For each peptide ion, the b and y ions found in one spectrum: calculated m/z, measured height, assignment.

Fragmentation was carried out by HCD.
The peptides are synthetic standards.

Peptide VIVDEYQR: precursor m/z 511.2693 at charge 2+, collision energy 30
mz 175.119 intens 4 "y1"
mz 213.160 intens 36 "b2"
mz 303.178 intens 2 "y2"
mz 312.228 intens 2 "b3"
mz 405.193 intens 2 "y6^2"
mz 466.241 intens 6 "y3"
mz 595.283 intens 16 "y4"
mz 710.310 intens 36 "y5"
mz 809.379 intens 100 "y6"
mz 922.463 intens 8 "y7"

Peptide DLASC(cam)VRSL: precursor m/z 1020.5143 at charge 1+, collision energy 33
mz 229.118 intens 10 "b2"
mz 300.155 intens 16 "b3"
mz 375.235 intens 3 "y3"
mz 387.187 intens 7 "b4"
mz 474.303 intens 6 "y4"
mz 547.218 intens 7 "b5"
mz 634.334 intens 3 "y5"
mz 646.286 intens 4 "b6"
mz 721.366 intens 4 "y6"
mz 792.403 intens 12 "y7"
mz 802.388 intens 22 "b7"
mz 889.420 intens 8 "b8"
mz 905.487 intens 100 "y8"

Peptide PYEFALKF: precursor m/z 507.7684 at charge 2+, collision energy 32
mz 166.086 intens 99 "y1"
mz 261.123 intens 63 "b2"
mz 294.181 intens 85 "y2"
mz 390.166 intens 100 "b3"
mz 407.265 intens 17 "y3"
mz 537.234 intens 45 "b4"
mz 608.271 intens 76 "b5"
mz 625.371 intens 30 "y5"
mz 721.356 intens 28 "b6"
mz 754.413 intens 51 "y6"
mz 917.477 intens 55 "y7"

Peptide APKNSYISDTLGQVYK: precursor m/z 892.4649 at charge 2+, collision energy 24
mz 147.113 intens 2 "y1"
mz 169.097 intens 6 "b2"
mz 297.192 intens 14 "b3"
mz 310.176 intens 20 "y2"
mz 409.245 intens 10 "y3"
mz 411.235 intens 12 "b4"
mz 498.267 intens 11 "b5"
mz 594.325 intens 14 "y5"
mz 661.330 intens 20 "b6"
mz 687.351 intens 2 "y12^2"
mz 688.346 intens 3 "b13^2"
mz 707.409 intens 3 "y6"
mz 737.880 intens 5 "b14^2"
mz 774.414 intens 26 "b7"
mz 808.420 intens 100 "y14^2"
mz 819.412 intens 4 "b15^2"
mz 856.946 intens 37 "y15^2"
mz 861.446 intens 8 "b8"
mz 923.483 intens 9 "y8"
mz 976.473 intens 11 "b9"
mz 1010.515 intens 36 "y9"
mz 1123.599 intens 23 "y10"
mz 1190.605 intens 3 "b11"
mz 1286.663 intens 13 "y11"
mz 1373.695 intens 14 "y12"
mz 1375.685 intens 5 "b13"
mz 1474.754 intens 6 "b14"
mz 1487.738 intens 18 "y13"
mz 1615.833 intens 2 "y14"

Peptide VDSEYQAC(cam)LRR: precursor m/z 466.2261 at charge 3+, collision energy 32
mz 175.119 intens 10 "y1"
mz 215.103 intens 12 "b2"
mz 302.135 intens 1 "b3"
mz 338.190 intens 2 "y5^2"
mz 402.219 intens 6 "y6^2"
mz 483.751 intens 31 "y7^2"
mz 548.272 intens 12 "y8^2"
mz 591.788 intens 100 "y9^2"
mz 649.301 intens 92 "y10^2"
mz 675.372 intens 2 "y5"
mz 803.430 intens 1 "y6"

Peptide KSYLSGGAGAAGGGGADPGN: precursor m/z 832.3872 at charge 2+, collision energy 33
mz 133.061 intens 5 "y1"
mz 190.082 intens 8 "y2"
mz 287.135 intens 100 "y3"
mz 402.162 intens 10 "y4"
mz 492.282 intens 3 "b4"
mz 579.314 intens 2 "b5"
mz 636.335 intens 1 "b6"
mz 693.357 intens 1 "b7"
mz 701.285 intens 2 "y9"
mz 764.394 intens 4 "b8"
mz 821.415 intens 2 "b9"
mz 892.452 intens 6 "b10"
mz 963.489 intens 6 "b11"
mz 1020.511 intens 2 "b12"
mz 1077.532 intens 1 "b13"
mz 1134.554 intens 1 "b14"
mz 1262.612 intens 2 "b16"
mz 1377.639 intens 7 "b17"

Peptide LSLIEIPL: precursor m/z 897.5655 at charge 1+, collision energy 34
mz 201.123 intens 40 "b2"
mz 229.155 intens 91 "y2"
mz 314.207 intens 100 "b3"
mz 342.239 intens 13 "y3"
mz 427.292 intens 44 "b4"
mz 556.334 intens 87 "b5"
mz 669.418 intens 9 "b6"

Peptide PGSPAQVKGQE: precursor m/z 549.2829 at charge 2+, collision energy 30
mz 148.060 intens 16 "y1"
mz 155.081 intens 65 "b2"
mz 242.114 intens 100 "b3"
mz 276.119 intens 6 "y2"
mz 333.140 intens 11 "y3"
mz 410.203 intens 10 "b5"
mz 428.730 intens 64 "y8^2"
mz 461.235 intens 57 "y4"
mz 472.246 intens 26 "y9^2"
mz 475.756 intens 23 "b10^2"
mz 538.262 intens 25 "b6"
mz 560.304 intens 33 "y5"
mz 637.330 intens 24 "b7"
mz 688.362 intens 29 "y6"
mz 759.400 intens 21 "y7"
mz 765.425 intens 11 "b8"
mz 856.452 intens 96 "y8"
mz 943.484 intens 19 "y9"
mz 1000.506 intens 29 "y10"

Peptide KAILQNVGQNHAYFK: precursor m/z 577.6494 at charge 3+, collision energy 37
mz 147.113 intens 52 "y1"
mz 200.139 intens 22 "b2"
mz 294.181 intens 59 "y2"
mz 313.223 intens 46 "b3"
mz 426.307 intens 39 "b4"
mz 457.245 intens 31 "y3"
mz 482.735 intens 9 "y8^2"
mz 528.282 intens 35 "y4"
mz 532.270 intens 7 "y9^2"
mz 554.366 intens 31 "b5"
mz 602.333 intens 11 "b11^2"
mz 637.852 intens 9 "b12^2"
mz 665.341 intens 35 "y5"
mz 668.409 intens 43 "b6"
mz 779.383 intens 9 "y6"
mz 907.442 intens 9 "y7"
mz 952.557 intens 7 "b9"
mz 964.464 intens 100 "y8"
mz 1063.532 intens 31 "y9"
mz 1066.600 intens 13 "b10"
mz 1177.575 intens 31 "y10"
mz 1305.633 intens 7 "y11"